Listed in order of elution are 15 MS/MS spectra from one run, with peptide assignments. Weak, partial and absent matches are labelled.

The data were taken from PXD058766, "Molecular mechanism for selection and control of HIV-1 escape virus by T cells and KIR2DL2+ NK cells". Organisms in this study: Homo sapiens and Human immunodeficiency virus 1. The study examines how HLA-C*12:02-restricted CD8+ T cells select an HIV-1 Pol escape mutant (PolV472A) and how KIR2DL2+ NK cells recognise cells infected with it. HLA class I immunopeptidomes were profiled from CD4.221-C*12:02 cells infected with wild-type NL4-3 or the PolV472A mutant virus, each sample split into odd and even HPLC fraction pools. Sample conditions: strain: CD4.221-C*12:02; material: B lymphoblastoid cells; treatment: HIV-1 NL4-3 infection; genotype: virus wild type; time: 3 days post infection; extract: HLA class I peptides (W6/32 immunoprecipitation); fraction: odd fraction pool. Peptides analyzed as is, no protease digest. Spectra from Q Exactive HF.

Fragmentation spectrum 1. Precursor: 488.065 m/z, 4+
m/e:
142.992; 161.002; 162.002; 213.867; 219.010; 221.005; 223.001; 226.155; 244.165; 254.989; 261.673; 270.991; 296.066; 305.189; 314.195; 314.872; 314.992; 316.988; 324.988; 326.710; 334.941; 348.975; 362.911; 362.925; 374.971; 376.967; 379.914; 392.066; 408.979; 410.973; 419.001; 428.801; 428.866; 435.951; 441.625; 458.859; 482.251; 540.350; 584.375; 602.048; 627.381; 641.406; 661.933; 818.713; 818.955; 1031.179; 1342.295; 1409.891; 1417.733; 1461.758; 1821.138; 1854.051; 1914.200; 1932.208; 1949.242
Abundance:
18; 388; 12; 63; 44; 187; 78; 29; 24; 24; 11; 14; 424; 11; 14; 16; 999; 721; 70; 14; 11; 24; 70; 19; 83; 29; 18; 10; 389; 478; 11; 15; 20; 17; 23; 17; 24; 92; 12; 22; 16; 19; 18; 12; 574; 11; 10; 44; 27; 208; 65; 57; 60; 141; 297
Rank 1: KAKAAAKPKKATKSPAKPK (about even) / KKAKAAAKPKKATKSPAKP (less likely)
Interpreted peaks (best match): 226.16: y2-H2O, 244.17: y2, 305.19: y6-H2O++, 314.20: y6++, 326.71: b7-NH3++, 441.63: b13+++, 540.35: y5, 627.38: y6, 661.93: b13++, 1409.89: b14, 1821.14: y18, 1949.24: precursor

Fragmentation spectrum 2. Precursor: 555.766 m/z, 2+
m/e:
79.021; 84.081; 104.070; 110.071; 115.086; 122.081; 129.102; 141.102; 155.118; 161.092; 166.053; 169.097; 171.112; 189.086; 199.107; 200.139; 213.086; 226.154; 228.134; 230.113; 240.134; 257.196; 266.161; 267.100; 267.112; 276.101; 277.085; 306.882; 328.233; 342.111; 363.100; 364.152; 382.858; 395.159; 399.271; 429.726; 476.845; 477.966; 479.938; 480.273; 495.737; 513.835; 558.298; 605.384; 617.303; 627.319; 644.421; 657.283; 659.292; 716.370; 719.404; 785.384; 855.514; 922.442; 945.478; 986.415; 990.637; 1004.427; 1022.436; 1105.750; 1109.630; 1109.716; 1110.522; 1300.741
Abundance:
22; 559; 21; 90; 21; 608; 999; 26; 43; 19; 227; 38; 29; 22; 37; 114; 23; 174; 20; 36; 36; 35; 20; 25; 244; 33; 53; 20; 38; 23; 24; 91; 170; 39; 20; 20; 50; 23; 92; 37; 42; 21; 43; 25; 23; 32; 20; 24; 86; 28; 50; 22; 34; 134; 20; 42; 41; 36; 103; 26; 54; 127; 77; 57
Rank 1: TSHKYVTQM(ox) (highly likely)
Elemental formula: C47H75N13O16S
Monoisotopic mass: 1109.5175 Da
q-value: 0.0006
Source protein: Muscleblind-like protein 1 (MBNL1, Q9NR56)
Residues: 380-388
Species: Homo sapiens
Interpreted peaks: 84.08: imm(K-NH3), 110.07: imm(H), 161.09: a2, 166.05: y1, 189.09: b2, 230.11: y2-CH4SO, 276.10: y2-H2O, 277.09: y2-NH3, 395.16: y3, 617.30: b5, 657.28: y5, 716.37: b6, 785.38: y6, 922.44: y7, 945.48: b8, 1110.52: precursor

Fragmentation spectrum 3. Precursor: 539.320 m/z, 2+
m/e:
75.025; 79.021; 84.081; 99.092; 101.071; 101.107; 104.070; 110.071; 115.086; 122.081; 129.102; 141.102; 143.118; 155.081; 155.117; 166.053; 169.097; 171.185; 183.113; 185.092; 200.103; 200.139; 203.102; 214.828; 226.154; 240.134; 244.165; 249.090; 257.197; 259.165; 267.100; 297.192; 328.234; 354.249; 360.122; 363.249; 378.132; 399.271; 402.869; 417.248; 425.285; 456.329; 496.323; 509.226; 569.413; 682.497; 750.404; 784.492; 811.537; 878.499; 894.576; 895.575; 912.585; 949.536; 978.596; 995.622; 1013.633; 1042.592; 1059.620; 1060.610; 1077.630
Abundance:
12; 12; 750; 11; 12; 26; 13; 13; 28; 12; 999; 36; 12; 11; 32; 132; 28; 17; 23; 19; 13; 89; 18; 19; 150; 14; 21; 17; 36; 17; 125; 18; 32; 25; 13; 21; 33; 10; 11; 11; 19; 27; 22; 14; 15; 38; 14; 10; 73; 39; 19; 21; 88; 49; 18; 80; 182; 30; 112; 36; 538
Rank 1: KAKKIIETM(ox) (almost certain)
Elemental formula: C47H88N12O14S
Monoisotopic mass: 1076.6264 Da
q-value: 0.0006
Source protein: Kinesin-like protein KIF20B (KIF20B, Q96Q89)
Residues: 1747-1755
Species: Homo sapiens
Interpreted peaks: 84.08: imm(K-NH3), 101.11: a1, 166.05: y1, 183.11: b2-NH3, 200.14: b2, 203.10: y2-CH4SO, 249.09: y2-H2O, 267.10: y2, 328.23: b3, 378.13: y3-H2O, 456.33: b4, 509.23: y4, 569.41: b5, 682.50: b6, 750.40: y6, 811.54: b7, 878.50: y7, 894.58: b8-H2O, 895.58: b8-H2O 13C, 912.59: b8, 949.54: y8, 1077.63: precursor

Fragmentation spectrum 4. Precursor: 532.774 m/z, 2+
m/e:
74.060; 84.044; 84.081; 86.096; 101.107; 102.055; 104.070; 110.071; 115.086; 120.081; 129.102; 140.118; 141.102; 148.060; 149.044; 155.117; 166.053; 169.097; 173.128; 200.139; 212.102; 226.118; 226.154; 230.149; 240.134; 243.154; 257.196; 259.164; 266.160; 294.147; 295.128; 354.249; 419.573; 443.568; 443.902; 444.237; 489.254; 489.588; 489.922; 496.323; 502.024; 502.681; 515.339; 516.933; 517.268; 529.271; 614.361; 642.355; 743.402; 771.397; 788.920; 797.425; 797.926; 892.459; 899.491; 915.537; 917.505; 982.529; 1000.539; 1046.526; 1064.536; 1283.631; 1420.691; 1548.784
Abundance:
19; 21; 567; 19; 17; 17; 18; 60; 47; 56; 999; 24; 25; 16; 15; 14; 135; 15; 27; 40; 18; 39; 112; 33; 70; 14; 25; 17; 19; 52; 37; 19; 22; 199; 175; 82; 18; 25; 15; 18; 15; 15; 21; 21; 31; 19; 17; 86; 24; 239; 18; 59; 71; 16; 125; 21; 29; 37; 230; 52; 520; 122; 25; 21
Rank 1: TAREAIEKM(ox) (highly likely)
Elemental formula: C43H77N13O16S
Monoisotopic mass: 1063.5332 Da
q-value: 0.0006
Source protein: Transcription factor IIIB 90 kDa subunit (BRF1, Q92994)
Residues: 520-528
Species: Homo sapiens
Interpreted peaks: 74.06: a1, 84.04: imm(E-H2O), 84.08: imm(K-NH3), 86.10: imm(L/I), 101.11: imm(K), 102.06: imm(E), 166.05: y1, 230.15: y2-CH4SO, 294.15: y2, 529.27: b5, 614.36: a6, 642.36: b6, 743.40: a7, 771.40: b7, 892.46: y7, 899.49: b8, 1064.54: precursor

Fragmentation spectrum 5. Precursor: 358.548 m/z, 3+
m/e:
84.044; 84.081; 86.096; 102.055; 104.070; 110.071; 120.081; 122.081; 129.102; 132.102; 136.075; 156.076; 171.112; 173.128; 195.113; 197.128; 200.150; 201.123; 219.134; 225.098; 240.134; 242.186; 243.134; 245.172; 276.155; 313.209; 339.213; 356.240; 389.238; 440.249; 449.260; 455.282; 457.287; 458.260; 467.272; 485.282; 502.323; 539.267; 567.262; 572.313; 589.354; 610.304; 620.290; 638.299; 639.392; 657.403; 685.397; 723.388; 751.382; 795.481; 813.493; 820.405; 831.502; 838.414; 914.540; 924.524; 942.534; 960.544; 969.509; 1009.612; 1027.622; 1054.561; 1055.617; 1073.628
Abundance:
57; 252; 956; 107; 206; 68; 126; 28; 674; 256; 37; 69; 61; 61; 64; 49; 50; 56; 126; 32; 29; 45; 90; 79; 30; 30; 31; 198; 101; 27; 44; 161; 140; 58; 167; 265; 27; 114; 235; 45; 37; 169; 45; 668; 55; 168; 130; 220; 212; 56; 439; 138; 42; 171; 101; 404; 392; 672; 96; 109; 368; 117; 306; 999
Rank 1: RAKESLKEL (almost certain)
Elemental formula: C46H84N14O15
Monoisotopic mass: 1072.6241 Da
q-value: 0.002
Source protein: Ribonuclease inhibitor (RNH1, P13489)
Residues: 281-289
Species: Homo sapiens
Interpreted peaks: 84.04: imm(E-H2O), 84.08: imm(K-NH3), 86.10: imm(L/I), 102.06: imm(E), 132.10: y1, 200.15: a2, 243.13: y2-H2O, 339.21: b3-NH3, 356.24: b3, 389.24: y3, 457.29: a4, 458.26: internal KESL, 467.27: b4-H2O, 485.28: b4, 502.32: y4, 572.31: b5, 589.35: y5, 657.40: a6, 685.40: b6, 795.48: b7-H2O, 813.49: b7, 914.54: a8, 924.52: b8-H2O, 942.53: b8, 1073.63: precursor

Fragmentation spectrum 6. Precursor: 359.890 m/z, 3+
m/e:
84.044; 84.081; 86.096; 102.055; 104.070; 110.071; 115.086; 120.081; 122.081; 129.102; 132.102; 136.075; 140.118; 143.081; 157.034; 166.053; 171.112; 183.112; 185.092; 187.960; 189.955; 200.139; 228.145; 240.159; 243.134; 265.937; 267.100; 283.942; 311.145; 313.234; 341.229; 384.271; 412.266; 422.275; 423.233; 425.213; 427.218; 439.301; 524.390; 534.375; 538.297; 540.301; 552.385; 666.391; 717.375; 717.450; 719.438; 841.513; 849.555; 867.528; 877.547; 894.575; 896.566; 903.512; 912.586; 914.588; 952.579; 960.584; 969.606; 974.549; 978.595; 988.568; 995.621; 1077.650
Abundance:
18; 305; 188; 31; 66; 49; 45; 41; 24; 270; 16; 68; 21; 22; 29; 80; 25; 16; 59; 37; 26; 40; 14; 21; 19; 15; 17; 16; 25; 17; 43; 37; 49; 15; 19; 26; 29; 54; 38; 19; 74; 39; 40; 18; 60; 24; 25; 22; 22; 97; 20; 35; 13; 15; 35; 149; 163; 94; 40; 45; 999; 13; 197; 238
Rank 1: RAIAKIRSY (highly likely)
Elemental formula: C48H84N16O12
Monoisotopic mass: 1076.6455 Da
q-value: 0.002
Source protein: Phosphatidylglycerophosphatase and protein-tyrosine phosphatase 1 (PTPMT1, Q8WUK0)
Residues: 160-168
Species: Homo sapiens
Interpreted peaks: 84.08: imm(K-NH3), 86.10: imm(L/I), 136.08: imm(Y), 228.15: b2, 313.23: a3, 341.23: b3, 384.27: a4, 412.27: b4, 425.21: y3, 538.30: y4, 666.39: y5, 1077.65: precursor

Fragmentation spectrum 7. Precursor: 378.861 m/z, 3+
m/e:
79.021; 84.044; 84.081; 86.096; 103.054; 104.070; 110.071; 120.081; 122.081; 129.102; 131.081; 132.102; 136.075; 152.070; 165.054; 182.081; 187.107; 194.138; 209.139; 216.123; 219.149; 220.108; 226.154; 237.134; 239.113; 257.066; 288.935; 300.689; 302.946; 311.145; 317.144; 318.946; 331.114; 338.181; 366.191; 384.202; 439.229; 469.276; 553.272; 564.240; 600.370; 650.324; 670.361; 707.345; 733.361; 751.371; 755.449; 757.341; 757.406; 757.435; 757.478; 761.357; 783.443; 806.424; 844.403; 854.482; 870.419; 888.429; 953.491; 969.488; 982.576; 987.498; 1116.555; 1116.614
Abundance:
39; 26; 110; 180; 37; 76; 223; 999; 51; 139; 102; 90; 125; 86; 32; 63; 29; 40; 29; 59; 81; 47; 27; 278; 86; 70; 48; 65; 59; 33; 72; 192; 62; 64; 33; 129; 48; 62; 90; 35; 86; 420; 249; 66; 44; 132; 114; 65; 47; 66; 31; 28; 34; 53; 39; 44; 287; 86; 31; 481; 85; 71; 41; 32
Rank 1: FVHTPNRTY (almost certain)
Elemental formula: C52H75N15O14
Monoisotopic mass: 1133.5618 Da
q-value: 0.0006
Source protein: 3-phosphoinositide-dependent protein kinase 1 (PDPK1, O15530)
Residues: 515-523
Species: Homo sapiens
Interpreted peaks: 110.07: imm(H), 120.08: imm(F), 136.08: imm(Y), 182.08: y1, 209.14: internal VH-CO, 219.15: a2, 237.13: internal VH, 239.11: internal HT, 338.18: internal VHT, 366.19: b3-H2O, 384.20: b3, 439.23: y3, 553.27: y4, 650.32: y5, 733.36: y6-H2O, 751.37: y6, 870.42: y7-H2O, 888.43: y7, 953.49: b8, 969.49: y8-H2O, 987.50: y8

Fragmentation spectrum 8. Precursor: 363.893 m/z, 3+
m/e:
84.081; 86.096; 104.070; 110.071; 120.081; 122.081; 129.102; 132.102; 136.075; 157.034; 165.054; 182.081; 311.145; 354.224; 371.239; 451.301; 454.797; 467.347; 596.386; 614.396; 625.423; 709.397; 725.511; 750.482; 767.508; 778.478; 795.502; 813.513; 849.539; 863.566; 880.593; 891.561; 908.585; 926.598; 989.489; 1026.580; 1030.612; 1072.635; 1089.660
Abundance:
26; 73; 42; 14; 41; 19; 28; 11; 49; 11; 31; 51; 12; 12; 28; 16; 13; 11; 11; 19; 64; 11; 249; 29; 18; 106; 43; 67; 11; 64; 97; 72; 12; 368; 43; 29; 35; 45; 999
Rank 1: RARARIALY (highly likely)
Elemental formula: C48H84N18O11
Monoisotopic mass: 1088.6567 Da
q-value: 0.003
Source protein: Probable ribonuclease ZC3H12D (ZC3H12D, A2A288)
Residues: 478-486
Species: Homo sapiens
Interpreted peaks: 86.10: imm(L/I), 136.08: imm(Y), 182.08: y1, 354.22: b6-NH3++, 454.80: b8++, 767.51: a7, 778.48: b7-NH3, 795.50: b7, 880.59: a8, 891.56: b8-NH3, 908.59: b8, 1089.66: precursor

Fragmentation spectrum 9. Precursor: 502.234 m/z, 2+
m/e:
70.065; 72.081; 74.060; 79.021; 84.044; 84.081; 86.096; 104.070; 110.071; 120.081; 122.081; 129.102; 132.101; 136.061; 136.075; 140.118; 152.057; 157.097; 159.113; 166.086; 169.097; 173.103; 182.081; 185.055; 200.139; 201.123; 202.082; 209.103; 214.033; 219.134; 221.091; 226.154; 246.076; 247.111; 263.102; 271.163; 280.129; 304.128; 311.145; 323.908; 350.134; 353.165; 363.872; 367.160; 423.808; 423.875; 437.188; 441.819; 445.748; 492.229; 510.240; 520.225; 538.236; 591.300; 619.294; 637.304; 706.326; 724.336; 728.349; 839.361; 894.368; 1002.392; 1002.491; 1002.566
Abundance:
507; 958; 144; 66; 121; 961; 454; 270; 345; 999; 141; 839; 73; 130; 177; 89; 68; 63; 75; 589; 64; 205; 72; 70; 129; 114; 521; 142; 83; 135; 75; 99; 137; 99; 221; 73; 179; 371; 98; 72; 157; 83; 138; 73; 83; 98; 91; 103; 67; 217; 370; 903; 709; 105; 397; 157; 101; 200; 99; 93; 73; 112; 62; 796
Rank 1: HANNTVSNF (almost certain)
Elemental formula: C42H62N14O15
Monoisotopic mass: 1002.4519 Da
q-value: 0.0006
Source protein: Heat shock protein 105 kDa (HSPH1, Q92598)
Residues: 59-67
Species: Homo sapiens
Interpreted peaks: 72.08: imm(V), 74.06: imm(T), 110.07: imm(H), 120.08: imm(F), 166.09: y1, 201.12: internal TV, 202.08: internal SN, 209.10: b2, 263.10: y2-NH3, 280.13: y2, 350.13: y3-NH3, 367.16: y3, 437.19: b4, 510.24: a5, 520.23: b5-H2O, 538.24: b5, 619.29: b6-H2O, 637.30: b6, 706.33: b7-H2O, 724.34: b7

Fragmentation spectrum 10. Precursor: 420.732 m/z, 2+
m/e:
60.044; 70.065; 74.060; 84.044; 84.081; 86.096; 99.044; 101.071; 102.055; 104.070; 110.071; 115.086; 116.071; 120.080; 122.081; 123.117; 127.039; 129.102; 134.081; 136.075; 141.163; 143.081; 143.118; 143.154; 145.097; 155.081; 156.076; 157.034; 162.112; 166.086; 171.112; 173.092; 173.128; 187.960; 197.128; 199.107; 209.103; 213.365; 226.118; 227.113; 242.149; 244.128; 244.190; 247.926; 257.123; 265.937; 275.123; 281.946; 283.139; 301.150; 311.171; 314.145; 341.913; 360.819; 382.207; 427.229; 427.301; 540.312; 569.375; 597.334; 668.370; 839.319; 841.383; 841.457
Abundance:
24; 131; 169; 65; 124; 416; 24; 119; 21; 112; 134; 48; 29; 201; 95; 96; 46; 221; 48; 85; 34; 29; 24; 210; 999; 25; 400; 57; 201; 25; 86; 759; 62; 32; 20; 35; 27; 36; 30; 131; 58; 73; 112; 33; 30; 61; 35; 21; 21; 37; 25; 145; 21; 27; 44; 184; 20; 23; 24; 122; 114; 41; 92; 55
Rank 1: TAAGILSAH (almost certain)
Elemental formula: C36H61N11O12
Monoisotopic mass: 839.4501 Da
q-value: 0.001
Source protein: Pyrroline-5-carboxylate reductase 2 (PYCR2, Q96C36)
Residues: 20-28
Species: Homo sapiens
Interpreted peaks: 60.04: imm(S), 74.06: a1, 86.10: imm(L/I), 110.07: imm(H), 115.09: internal AA-CO, 143.08: internal AA, 143.12: internal GI-CO, 145.10: a2, 155.08: b2-H2O, 156.08: y1, 171.11: internal GI, 173.09: b2, 209.10: y2-H2O, 226.12: b3-H2O, 227.11: y2, 242.15: internal AGI, 244.13: b3, 283.14: b4-H2O, 301.15: b4, 314.15: y3, 427.23: y4, 540.31: y5, 597.33: y6, 668.37: y7

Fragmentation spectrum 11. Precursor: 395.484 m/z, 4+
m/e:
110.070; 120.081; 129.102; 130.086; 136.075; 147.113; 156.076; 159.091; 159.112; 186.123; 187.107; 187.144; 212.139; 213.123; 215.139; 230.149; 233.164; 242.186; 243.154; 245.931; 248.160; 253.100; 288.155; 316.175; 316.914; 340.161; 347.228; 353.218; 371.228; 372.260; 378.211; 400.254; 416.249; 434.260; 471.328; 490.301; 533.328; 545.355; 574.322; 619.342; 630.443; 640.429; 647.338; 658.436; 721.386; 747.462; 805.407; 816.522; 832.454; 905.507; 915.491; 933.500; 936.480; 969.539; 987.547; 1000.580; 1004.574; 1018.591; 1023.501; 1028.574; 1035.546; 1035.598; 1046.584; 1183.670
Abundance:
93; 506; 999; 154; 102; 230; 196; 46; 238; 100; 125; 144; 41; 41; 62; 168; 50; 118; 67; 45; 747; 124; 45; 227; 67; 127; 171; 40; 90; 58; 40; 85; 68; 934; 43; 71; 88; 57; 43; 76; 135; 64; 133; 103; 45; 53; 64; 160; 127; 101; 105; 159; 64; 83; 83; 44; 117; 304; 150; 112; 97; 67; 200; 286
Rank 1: LKEFEGKTLVSVTK (almost certain)
Elemental formula: C72H123N17O22
Monoisotopic mass: 1577.9029 Da
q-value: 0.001
Interpreted peaks: 120.08: imm(F), 129.10: y1-H2O, 130.09: y1-NH3, 147.11: y1, 159.11: internal VS-CO, 186.12: internal GK, 187.11: internal VS, 187.14: internal TL-CO, 215.14: internal TL, 230.15: y2-H2O, 242.19: b2, 248.16: y2, 288.16: internal SVT, 347.23: y3, 353.22: b3-H2O, 371.23: b3, 400.25: internal GKTL, 416.25: y4-H2O, 434.26: y4, 533.33: y5, 619.34: a5, 647.34: b5, 747.46: y7, 832.45: b7, 905.51: a8, 915.49: b8-H2O, 933.50: b8, 1018.59: a9, 1028.57: b9-H2O, 1046.58: b9

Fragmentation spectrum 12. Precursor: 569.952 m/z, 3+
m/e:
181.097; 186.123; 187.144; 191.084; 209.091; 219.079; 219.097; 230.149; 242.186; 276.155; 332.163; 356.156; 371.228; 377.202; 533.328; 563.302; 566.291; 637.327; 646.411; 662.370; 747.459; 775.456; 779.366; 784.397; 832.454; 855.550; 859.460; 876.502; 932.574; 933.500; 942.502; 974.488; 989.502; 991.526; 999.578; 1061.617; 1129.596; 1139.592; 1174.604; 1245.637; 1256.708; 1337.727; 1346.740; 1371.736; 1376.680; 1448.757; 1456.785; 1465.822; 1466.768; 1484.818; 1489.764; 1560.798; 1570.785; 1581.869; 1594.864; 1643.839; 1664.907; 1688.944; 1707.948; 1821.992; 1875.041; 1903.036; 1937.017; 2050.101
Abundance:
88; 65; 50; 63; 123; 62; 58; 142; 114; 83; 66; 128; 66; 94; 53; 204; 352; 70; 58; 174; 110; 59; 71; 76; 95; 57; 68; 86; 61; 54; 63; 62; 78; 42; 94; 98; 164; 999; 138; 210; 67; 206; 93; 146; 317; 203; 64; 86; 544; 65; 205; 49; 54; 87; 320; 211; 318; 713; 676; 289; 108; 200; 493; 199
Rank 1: M(ox)ALMASLDAEKAQGQK (highly likely)
Elemental formula: C70H122N20O25S2
Monoisotopic mass: 1706.8331 Da
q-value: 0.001
Source protein: Bone marrow stromal antigen 2 (BST2, Q10589)
Residues: 96-111
Species: Homo sapiens
Interpreted peaks: 191.08: a2, 219.08: b2, 332.16: b3, 859.46: y8, 974.49: y9, 1174.60: y11, 1245.64: y12, 1489.76: y14, 1560.80: y15

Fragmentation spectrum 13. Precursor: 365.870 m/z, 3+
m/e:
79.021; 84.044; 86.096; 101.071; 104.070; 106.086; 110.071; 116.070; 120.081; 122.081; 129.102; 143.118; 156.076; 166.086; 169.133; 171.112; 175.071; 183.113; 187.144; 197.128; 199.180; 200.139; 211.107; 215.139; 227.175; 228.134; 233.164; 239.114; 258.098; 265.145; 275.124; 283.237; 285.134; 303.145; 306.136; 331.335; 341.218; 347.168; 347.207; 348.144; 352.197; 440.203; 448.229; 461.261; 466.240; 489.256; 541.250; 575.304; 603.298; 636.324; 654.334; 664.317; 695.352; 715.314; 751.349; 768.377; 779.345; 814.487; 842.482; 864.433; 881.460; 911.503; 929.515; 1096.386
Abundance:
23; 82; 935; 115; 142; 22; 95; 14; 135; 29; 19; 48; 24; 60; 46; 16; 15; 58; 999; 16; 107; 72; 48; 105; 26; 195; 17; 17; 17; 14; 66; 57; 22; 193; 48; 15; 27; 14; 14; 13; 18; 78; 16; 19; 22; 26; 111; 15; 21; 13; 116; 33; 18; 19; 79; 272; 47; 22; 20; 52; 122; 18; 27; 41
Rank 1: TIINLTHHF (almost certain)
Elemental formula: C51H78N14O13
Monoisotopic mass: 1094.5873 Da
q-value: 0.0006
Source protein: EPM2A-interacting protein 1 (EPM2AIP1, Q7L775)
Residues: 210-218
Species: Homo sapiens
Interpreted peaks: 86.10: imm(L/I), 110.07: imm(H), 120.08: imm(F), 166.09: y1, 187.14: a2, 197.13: b2-H2O, 199.18: internal II-CO, 200.14: internal IN-CO, 215.14: b2, 227.18: internal II, 228.13: internal IN, 239.11: internal TH, 275.12: internal HH, 285.13: y2-H2O, 303.15: y2, 341.22: internal IIN, 352.20: internal LTH, 440.20: y3, 466.24: internal NLTH, 489.26: internal LTHH, 541.25: y4, 636.32: y5-H2O, 654.33: y5, 751.35: y6-NH3, 768.38: y6, 864.43: y7-NH3, 881.46: y7

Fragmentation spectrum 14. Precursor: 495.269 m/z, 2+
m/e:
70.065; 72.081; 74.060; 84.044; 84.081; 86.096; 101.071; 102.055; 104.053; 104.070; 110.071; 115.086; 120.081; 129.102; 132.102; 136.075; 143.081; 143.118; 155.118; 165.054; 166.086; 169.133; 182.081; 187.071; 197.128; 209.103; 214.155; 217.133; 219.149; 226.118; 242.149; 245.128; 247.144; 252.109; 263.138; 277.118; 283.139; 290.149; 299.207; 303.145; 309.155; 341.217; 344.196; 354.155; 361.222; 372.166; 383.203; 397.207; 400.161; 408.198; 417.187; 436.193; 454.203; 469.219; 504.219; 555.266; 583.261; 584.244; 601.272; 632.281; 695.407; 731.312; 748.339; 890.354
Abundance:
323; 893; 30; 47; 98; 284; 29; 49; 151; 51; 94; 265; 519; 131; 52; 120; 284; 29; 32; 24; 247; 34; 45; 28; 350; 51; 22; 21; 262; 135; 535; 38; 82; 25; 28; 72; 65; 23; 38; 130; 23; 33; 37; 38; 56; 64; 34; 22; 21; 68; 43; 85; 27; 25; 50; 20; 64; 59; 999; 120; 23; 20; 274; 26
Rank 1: KVAPLGEEF (more likely than not)
Interpreted peaks: 70.07: imm(P), 72.08: imm(V), 84.04: imm(E-H2O), 84.08: imm(K-NH3), 86.10: imm(L/I), 102.06: imm(E), 120.08: imm(F), 166.09: y1, 277.12: y2-H2O, 299.21: b3, 397.21: internal PLGE, 695.41: b7

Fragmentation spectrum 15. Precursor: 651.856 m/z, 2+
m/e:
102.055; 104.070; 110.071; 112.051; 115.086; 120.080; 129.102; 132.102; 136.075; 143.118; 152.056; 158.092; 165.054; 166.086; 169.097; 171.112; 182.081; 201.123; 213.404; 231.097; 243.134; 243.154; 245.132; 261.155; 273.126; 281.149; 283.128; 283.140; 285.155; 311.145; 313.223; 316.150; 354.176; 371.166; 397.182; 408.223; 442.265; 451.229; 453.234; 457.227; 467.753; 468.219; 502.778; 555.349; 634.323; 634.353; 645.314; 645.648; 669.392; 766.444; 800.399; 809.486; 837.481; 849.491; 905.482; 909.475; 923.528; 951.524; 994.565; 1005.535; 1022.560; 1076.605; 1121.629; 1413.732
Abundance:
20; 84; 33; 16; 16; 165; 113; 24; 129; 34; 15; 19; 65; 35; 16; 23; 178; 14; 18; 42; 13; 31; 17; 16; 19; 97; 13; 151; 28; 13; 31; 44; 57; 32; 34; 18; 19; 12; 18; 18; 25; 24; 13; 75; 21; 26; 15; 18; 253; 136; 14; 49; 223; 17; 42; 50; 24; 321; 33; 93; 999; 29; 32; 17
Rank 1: KAIELNPANAVY (almost certain)
Elemental formula: C59H95N15O18
Monoisotopic mass: 1301.6980 Da
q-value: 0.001
Source protein: Small glutamine-rich tetratricopeptide repeat-containing protein alpha (SGTA, O43765)
Residues: 116-127
Species: Homo sapiens
Interpreted peaks: 102.06: imm(E), 136.08: imm(Y), 143.12: internal AV-CO, 169.10: internal PA, 171.11: internal AV, 182.08: y1, 243.13: internal IE, 281.15: y2, 283.14: internal NPA, 285.16: internal NAV, 313.22: b3, 354.18: internal PANA, 397.18: internal NPAN, 442.27: b4, 467.75: b9-NH3++, 502.78: b10-H2O++, 555.35: b5, 634.32: y6, 669.39: b6, 766.44: b7, 809.49: a8, 837.48: b8, 923.53: a9, 951.52: b9, 994.57: a10, 1005.54: b10-NH3, 1022.56: b10, 1121.63: b11